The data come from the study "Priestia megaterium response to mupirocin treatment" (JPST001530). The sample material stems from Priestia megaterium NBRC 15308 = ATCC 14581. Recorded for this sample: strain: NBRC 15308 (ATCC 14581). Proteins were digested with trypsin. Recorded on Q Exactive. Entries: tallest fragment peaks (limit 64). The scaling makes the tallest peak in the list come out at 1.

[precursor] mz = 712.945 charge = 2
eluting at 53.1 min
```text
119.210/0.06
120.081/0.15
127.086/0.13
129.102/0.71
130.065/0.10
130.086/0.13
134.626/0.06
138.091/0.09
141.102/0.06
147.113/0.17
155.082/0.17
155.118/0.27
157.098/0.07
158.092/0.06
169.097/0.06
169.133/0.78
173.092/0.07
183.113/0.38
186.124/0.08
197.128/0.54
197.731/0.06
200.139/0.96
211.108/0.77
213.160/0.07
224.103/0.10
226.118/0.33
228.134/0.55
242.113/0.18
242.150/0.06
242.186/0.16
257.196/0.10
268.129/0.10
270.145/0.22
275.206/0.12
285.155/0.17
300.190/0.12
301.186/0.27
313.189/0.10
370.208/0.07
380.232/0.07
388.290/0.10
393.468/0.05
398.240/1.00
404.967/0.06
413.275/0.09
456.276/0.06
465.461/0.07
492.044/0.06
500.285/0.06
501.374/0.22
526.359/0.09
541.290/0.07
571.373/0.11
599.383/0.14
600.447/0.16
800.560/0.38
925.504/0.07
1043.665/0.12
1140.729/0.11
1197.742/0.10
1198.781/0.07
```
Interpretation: NLGPSGVTVVILKK (99%)
Matched intensity: 47%; Cleavages seen: 9 of 13; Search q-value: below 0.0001; Protein's organism: Priestia megaterium; Measured neutral mass: 1423.875 Da; Order not fixed by the main ion series: N1-L2, S5-V7, T8-V9
Interpreted peaks: 129.102 is y1-H2O, 130.086 is y1-NH3, 147.113 is y1, 200.139 is a2, 211.108 is b2-NH3, 224.103 is int GPS-H2O, 228.134 is b2, 242.113 is int GPS, 257.196 is y2-H2O, 268.129 is b3-NH3, 275.206 is y2, 285.155 is b3, 300.190 is int VTV, 388.290 is y3, 413.275 is int TVVI, 501.374 is y4, 599.383 is y12^2+, 600.447 is y5, 800.560 is y7, 1043.665 is y10, 1140.729 is y11, 1197.742 is y12